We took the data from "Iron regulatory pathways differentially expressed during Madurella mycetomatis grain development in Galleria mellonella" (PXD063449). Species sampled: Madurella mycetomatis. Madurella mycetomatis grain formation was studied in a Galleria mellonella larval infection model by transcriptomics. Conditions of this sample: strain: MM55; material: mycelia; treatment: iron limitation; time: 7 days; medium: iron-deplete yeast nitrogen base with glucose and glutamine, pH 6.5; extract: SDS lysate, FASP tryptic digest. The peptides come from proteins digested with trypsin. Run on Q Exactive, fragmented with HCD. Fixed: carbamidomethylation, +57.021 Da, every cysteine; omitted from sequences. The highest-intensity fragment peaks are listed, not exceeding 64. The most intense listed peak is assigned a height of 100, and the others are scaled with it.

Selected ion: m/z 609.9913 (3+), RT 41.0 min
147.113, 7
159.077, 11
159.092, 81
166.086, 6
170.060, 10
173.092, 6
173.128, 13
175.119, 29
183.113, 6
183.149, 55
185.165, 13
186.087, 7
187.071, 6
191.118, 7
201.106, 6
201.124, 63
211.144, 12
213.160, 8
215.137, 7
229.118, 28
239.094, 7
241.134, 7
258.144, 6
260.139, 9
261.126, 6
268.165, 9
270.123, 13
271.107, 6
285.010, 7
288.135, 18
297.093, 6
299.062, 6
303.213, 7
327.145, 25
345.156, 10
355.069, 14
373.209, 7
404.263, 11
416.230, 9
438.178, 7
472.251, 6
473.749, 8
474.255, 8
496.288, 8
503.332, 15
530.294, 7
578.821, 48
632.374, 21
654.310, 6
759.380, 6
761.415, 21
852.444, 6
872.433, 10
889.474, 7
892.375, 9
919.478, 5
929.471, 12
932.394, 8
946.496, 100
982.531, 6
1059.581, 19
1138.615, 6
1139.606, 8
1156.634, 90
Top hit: VEWTGVPIGQEEVTKR
Assignment confidence: 99%
Intensity explained: 76%
Backbone bonds with an ion: 11 of 15
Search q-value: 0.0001
From protein: Activator of Hsp90 ATPase AHSA1-like N-terminal domain-containing protein (MMYC01_209706, A0A175VRY3)
Residues: 291-306
Taxon: Madurella mycetomatis
Precursor neutral mass: 1826.952 Da
Fragment matches: 946.496 y8, 1156.634 y10, 159.092 imm. W, 201.124 a2, 183.149 int PI-CO, 578.821 y10++, 175.119 y1, 229.118 b2, 327.145 int WTG-H2O, 632.374 y5, 761.415 y6, 1059.581 y9, 288.135 int WT, 503.332 y4, 270.123 int WT-H2O, 211.144 int PI, 929.471 y8-NH3, 159.077 int TG, 404.263 y3, 345.156 int WTG, 268.165 int PIG, 260.139 int WT-CO, 474.255 y8++ isotope, 1139.606 y10-NH3, 473.749 y8++, 889.474 y7, 303.213 y2, 530.294 y9++, 186.087 int GQ, 258.144 int TGV, 1138.615 y10-H2O, 654.310 int PIGQEE